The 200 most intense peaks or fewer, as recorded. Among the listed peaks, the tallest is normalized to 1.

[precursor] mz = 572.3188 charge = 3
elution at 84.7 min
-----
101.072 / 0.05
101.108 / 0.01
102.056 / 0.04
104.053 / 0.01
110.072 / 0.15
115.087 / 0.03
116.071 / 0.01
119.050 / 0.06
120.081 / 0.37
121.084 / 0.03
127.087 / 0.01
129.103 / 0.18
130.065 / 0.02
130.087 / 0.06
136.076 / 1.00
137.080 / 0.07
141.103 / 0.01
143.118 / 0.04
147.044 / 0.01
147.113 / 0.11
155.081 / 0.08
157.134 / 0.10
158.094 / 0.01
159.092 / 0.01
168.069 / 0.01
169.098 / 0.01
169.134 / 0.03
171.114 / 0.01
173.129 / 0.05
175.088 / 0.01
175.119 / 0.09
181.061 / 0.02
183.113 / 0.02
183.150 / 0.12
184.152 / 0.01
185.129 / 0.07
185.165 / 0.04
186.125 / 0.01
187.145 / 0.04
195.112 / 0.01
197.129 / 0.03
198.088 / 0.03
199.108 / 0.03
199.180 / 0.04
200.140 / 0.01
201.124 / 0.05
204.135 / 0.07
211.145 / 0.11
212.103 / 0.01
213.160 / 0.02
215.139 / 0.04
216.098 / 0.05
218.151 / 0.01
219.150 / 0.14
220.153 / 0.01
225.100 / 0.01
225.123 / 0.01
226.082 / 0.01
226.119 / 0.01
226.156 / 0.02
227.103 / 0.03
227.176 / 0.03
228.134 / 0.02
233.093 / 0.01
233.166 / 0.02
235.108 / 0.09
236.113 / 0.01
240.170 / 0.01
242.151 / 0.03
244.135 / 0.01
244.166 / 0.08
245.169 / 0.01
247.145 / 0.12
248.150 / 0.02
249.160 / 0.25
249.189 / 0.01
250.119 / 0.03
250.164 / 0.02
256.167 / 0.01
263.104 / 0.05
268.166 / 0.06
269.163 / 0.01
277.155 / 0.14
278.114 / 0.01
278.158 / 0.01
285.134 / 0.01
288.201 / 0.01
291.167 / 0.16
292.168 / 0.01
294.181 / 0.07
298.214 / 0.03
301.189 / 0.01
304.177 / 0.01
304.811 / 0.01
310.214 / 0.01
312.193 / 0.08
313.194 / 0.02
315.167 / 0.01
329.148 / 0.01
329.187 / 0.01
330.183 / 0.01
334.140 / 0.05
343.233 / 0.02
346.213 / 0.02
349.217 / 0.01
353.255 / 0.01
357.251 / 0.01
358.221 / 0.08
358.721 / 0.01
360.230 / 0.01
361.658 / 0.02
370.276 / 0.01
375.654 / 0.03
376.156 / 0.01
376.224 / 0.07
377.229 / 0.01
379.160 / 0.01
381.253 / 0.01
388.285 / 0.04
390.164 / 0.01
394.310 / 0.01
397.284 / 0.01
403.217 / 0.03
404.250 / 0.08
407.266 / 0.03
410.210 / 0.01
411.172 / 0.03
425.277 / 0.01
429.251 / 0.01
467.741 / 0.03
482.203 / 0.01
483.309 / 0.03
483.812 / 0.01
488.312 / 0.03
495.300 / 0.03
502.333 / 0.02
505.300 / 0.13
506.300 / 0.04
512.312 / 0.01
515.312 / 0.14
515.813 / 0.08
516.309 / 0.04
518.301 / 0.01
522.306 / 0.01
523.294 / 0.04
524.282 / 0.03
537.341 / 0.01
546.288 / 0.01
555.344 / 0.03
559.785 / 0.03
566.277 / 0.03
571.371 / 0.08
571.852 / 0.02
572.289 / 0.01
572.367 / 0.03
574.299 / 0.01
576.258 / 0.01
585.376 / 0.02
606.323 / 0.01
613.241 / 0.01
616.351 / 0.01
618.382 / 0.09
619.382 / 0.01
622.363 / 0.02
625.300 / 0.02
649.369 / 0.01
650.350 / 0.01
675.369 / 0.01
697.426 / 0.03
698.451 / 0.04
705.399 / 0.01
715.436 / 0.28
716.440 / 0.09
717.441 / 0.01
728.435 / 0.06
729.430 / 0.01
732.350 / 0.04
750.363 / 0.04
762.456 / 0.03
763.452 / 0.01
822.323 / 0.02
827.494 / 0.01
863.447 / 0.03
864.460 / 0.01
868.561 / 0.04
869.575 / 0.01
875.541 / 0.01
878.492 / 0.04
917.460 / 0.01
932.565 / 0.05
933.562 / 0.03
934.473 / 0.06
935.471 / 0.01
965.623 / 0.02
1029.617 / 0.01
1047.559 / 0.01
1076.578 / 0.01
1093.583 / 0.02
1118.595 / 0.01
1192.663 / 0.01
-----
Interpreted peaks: 101.11 imm(K), 120.08 imm(F), 121.08 imm(F) isotope, 129.10 y1-H2O, 130.09 y1-NH3, 136.08 imm(Y), 137.08 imm(Y) isotope, 147.11 y1, 173.13 VT-CO internal, 183.11 VT-H2O internal, 183.15 PL-CO internal, 184.15 PL-CO internal isotope, 185.17 IV-CO internal, 186.13 y2-H2O, 187.15 LT-CO internal, 197.13 LT-H2O internal, 198.09 TN-H2O internal, 201.12 VT internal, 204.14 y2, 211.15 PL internal, 213.16 IV internal, 215.14 LT internal, 216.10 TN internal, 219.15 VF-CO internal, 220.15 VF-CO internal isotope, 247.15 VF internal, 248.15 VF internal isotope, 249.16 a2, 250.12 NY-CO internal, 250.16 a2 isotope, 277.16 b2, 278.11 NY internal, 278.16 b2 isotope, 291.17 y3, 292.17 y3 isotope, 294.18 PLT-H2O internal, 312.19 PLT internal, 313.19 PLT internal isotope, 315.17 VTN internal, 346.21 VFV internal, 349.22 y7-H2O++, 358.22 y7++, 358.72 y7++ isotope, 360.23 IVF internal, 376.22 b3, 377.23 b3 isotope, 379.16 TNY internal, 404.25 y4, 425.28 PLTI internal, 495.30 a4, 505.30 y5, 506.30 y5 isotope, 512.31 PLTIS internal, 523.29 b4, 618.38 y6, 619.38 y6 isotope, 622.36 b5, 697.43 y7-H2O, 705.40 b6-H2O, 715.44 y7, 716.44 y7 isotope, 717.44 y7 2nd isotope, 878.49 y8, 1093.58 y10, 1192.66 y11
Top hit: YIVFVTNYPLTISGK
Assignment confidence: near certain
Modifications: none
Chemical formula: C83H127N17O22
Share of listed intensity explained: 58%
Protein: Medium-chain acyl-CoA ligase ACSF2, mitochondrial (ACSF2, Q96CM8)
Taxon: Homo sapiens
Measured neutral mass: 1713.935 Da
Order not fixed by the main ion series: Y1-I2, T6-N7

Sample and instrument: The sample originates from Homo sapiens. Sample conditions: material: liver tissue; method: LC-MS/MS, Q Exactive HF. Digestion enzyme: trypsin. Frag. method: HCD.